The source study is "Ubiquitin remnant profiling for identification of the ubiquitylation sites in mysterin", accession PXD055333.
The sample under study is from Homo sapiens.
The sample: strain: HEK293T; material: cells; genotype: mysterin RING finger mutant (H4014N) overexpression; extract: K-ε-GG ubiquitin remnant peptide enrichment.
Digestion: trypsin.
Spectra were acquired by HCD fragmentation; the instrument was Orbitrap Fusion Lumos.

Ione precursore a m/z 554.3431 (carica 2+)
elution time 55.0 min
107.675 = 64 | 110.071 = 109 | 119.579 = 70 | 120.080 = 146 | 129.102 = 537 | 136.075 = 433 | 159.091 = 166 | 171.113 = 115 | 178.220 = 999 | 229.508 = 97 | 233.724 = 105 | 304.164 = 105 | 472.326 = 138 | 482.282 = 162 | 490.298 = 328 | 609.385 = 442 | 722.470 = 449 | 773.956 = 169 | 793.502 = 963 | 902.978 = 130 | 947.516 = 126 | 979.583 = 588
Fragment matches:
y4	472.326
y5 +H	609.385
y6 +L	722.470
y7 +A	793.502
y8 +W	979.583
y8++	490.298
b4-NH3	482.282
imm H	110.071
imm W	159.091
Candidate: KWALHILAR, firm
Calculated mass: 1106.6713 Da; Error: +0.3 ppm; Cleavages seen: 5 of 8; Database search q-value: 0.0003; Taxon: Homo sapiens; Observed mass: 1106.672 Da; Stretches of unproven order: I6-R9